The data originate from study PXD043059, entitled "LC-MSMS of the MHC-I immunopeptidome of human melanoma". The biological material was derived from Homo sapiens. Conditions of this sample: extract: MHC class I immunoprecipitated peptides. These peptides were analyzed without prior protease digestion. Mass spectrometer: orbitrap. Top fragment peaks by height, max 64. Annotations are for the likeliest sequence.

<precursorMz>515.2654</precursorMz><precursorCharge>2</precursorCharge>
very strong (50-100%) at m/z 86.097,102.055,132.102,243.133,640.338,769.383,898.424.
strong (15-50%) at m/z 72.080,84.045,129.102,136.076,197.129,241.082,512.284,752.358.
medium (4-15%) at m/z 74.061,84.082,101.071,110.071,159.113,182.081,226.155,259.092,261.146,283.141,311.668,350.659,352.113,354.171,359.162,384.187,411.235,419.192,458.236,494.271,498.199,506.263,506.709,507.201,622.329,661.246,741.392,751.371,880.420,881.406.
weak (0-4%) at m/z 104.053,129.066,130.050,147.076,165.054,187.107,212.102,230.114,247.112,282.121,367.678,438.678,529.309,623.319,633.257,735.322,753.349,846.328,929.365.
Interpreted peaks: 132.102 is y(1) +L; 261.146 is y(2) +E; 226.155 is b(2) +KP; 411.235 is b(4) +NA; 512.284 is b(5) +T; 640.338 is b(6) +Q; 769.383 is b(7) +E; 898.424 is b(8) +E; 243.133 is y(2)-H2O; 494.271 is b(5)-H2O; 622.329 is b(6)-H2O; 623.319 is b(6)-NH3; 311.668 is b(6)-H2O++; 751.371 is b(7)-H2O; 752.358 is b(7)-NH3; 880.420 is b(8)-H2O; 881.406 is b(8)-NH3; 741.392 is a(7); 506.263 is prec-H2O++; 212.102 is int. PN; 230.114 is int. TQ; 241.082 is int. EE-H2O; 259.092 is int. EE; 283.141 is int. PNA; 384.187 is int. PNAT; 74.061 is imm T; 84.045 is imm E-H2O; 84.082 is imm K-NH3; 86.097 is imm L/I; 101.071 is imm Q; 102.055 is imm E
Rank 1: KPNATQEEL 99%
Chemical formula: C43H72N12O17 | Matched intensity: 76% | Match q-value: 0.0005 | Organism: Homo sapiens